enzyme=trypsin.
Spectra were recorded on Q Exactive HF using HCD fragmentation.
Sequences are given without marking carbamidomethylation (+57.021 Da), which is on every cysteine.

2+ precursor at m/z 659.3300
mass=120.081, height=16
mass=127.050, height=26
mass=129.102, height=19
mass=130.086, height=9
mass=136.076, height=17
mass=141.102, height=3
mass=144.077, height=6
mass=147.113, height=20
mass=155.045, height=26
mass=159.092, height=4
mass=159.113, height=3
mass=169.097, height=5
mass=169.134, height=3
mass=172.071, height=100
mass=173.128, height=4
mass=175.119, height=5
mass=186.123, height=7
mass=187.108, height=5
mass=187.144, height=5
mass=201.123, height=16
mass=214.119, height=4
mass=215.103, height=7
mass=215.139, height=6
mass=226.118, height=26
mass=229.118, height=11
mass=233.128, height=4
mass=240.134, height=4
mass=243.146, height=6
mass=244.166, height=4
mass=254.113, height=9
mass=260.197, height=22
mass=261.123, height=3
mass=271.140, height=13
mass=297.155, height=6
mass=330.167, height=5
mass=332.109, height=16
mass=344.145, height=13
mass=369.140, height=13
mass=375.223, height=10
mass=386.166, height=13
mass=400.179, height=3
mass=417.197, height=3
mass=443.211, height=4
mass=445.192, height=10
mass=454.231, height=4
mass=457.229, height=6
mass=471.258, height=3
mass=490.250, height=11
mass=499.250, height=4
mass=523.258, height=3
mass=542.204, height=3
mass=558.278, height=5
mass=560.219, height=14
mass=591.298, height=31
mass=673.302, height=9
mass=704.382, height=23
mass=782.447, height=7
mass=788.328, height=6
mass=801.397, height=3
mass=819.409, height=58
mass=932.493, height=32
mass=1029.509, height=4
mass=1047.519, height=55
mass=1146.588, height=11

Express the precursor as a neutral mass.
1316.645 Da, i.e. (m/z − 1.00728) × 2.

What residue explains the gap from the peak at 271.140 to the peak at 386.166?
Gap 115.026: aspartate (D), residue mass 115.027.

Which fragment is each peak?
147.113 → y(1) +K
260.197 → y(2) +I
375.223 → y(3) +D
490.250 → y(4) +D
591.298 → y(5) +T
704.382 → y(6) +I
819.409 → y(7) +D
932.493 → y(8) +I
1047.519 → y(9) +D
1146.588 → y(10) +V
172.071 → b(2) +GN
271.140 → b(3) +V
386.166 → b(4) +D
499.250 → b(5) +I
129.102 → y(1)-H2O
130.086 → y(1)-NH3
801.397 → y(7)-H2O
1029.509 → y(9)-H2O
155.045 → b(2)-NH3
254.113 → b(3)-NH3
369.140 → b(4)-NH3
144.077 → a(2)
243.146 → a(3)
471.258 → a(5)
186.123 → internal NV-CO
187.108 → internal VD-CO
187.144 → internal IT-CO
201.123 → internal DI-CO
214.119 → internal NV
215.103 → internal VD
215.139 → internal IT
229.118 → internal DI
330.167 → internal DIT
332.109 → internal TDD
344.145 → internal DID
443.211 → internal VDID
445.192 → internal DITD
457.229 → internal DIDI

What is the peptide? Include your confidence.
GNVDIDITDDIK
Estimated confidence: 99%

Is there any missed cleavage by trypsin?
None were missed.